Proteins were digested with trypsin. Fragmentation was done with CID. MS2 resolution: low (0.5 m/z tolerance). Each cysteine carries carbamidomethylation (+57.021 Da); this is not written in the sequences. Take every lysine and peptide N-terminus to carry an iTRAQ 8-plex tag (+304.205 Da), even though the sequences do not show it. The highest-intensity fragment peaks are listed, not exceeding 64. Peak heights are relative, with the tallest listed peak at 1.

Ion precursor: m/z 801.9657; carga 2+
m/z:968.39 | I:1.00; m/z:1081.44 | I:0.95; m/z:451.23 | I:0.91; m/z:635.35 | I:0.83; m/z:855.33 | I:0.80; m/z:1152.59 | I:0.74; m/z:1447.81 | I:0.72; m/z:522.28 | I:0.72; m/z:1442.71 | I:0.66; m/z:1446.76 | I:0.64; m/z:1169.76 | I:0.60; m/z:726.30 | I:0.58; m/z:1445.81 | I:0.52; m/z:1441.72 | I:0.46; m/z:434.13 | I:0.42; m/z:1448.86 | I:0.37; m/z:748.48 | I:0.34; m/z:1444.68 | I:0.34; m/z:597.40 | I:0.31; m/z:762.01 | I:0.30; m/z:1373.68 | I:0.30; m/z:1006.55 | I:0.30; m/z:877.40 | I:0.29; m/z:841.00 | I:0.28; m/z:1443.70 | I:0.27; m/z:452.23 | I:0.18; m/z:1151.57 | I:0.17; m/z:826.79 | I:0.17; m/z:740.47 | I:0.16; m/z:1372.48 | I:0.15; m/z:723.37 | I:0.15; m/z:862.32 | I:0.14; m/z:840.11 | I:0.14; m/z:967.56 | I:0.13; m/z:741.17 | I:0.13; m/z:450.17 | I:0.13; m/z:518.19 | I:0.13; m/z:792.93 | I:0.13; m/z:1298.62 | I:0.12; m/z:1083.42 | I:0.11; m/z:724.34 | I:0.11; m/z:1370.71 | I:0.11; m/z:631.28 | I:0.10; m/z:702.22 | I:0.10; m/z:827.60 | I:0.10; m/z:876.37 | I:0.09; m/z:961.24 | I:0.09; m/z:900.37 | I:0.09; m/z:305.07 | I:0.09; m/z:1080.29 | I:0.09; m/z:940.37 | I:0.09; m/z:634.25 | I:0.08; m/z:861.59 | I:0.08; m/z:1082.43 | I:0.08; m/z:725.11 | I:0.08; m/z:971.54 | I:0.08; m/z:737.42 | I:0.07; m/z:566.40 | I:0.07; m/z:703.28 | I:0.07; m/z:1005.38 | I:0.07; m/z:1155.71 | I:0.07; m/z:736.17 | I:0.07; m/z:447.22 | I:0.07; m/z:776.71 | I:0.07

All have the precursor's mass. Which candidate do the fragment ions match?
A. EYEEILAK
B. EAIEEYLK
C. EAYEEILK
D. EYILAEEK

(A)

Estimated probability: 0.99
Labelled peaks:
- y1, 451.23
- y2, 522.28
- y3, 635.35
- y4, 748.48
- y5, 877.40
- y6, 1006.55
- y7, 1169.76
- b1, 434.13
- b2, 597.40
- b3, 726.30
- b4, 855.33
- b5, 968.39
- b6, 1081.44
- b7, 1152.59
- y7-H2O, 1151.57
- precursor-H2O++, 792.93
- y1 isotope, 452.23
- b6 isotope, 1082.43